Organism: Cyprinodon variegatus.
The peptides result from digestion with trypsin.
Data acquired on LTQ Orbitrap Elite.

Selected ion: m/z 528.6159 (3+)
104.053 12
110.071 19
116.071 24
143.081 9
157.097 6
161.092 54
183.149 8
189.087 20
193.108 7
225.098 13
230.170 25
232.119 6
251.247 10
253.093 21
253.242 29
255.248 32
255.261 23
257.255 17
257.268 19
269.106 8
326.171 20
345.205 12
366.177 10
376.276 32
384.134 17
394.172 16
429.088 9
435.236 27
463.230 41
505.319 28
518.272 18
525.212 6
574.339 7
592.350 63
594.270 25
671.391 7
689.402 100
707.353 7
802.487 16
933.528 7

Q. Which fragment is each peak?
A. 376.276 y1 +K(+229.16) | 505.319 y2 +E | 592.350 y3 +S | 689.402 y4 +P | 345.205 y4(2+) | 802.487 y5 +L | 933.528 y6 +M | 189.087 b2 +TS | 574.339 y3-H2O | 671.391 y4-H2O | 161.092 a2 | 225.098 int DH-CO | 253.093 int DH | 269.106 int HM | 326.171 int PLD | 366.177 int LDH | 384.134 int DHM | 463.230 int PLDH | 594.270 int PLDHM | 707.353 int PLDHML | 104.053 Imm-M | 110.071 Imm-H | 230.170 whole tag

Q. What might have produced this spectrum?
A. TSPLDHMLPSEK(+229.16) 0.99

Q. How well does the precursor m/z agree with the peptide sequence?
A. The calculated m/z is 528.6149, so the error is +1.9 ppm.

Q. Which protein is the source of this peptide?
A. Sulfurtransferase (A0A3Q2GHI2), residues 70 to 81; the same sequence is also encoded elsewhere (other genes: 1).